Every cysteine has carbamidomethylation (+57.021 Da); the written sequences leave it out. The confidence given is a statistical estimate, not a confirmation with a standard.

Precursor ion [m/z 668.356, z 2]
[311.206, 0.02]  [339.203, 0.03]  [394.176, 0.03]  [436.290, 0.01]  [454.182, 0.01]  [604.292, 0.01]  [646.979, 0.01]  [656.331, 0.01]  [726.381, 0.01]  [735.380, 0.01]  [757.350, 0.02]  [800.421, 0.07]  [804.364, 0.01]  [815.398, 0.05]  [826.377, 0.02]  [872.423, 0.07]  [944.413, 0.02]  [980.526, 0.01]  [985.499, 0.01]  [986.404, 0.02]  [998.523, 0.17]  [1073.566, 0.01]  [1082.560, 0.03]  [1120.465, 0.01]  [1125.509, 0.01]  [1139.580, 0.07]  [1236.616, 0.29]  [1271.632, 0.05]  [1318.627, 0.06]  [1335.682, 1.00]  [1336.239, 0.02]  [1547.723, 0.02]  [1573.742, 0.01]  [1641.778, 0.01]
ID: VPGPIGPNTGPSSR (90%)
Monoisotopic mass: 1334.6943 Da
Explained intensity: 23%
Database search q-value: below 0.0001
From protein: Decreased expression in renal and prostate cancer protein (Derpc, P0CG14)
Residues: 313-326
Protein's organism: Mus musculus
Fragment ions: 815.398 y8 | 872.423 y9 +G | 985.499 y10 +I | 1082.560 y11 +P | 1139.580 y12 +G | 1236.616 y13 +P

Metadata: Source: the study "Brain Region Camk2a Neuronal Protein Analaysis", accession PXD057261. The specimen is from Mus musculus. Sample details: extract: BONCAT-labelled protein enrichment (DBCO beads). Peptides were produced with trypsin as the protease. The instrument in this experiment was timsTOF Pro.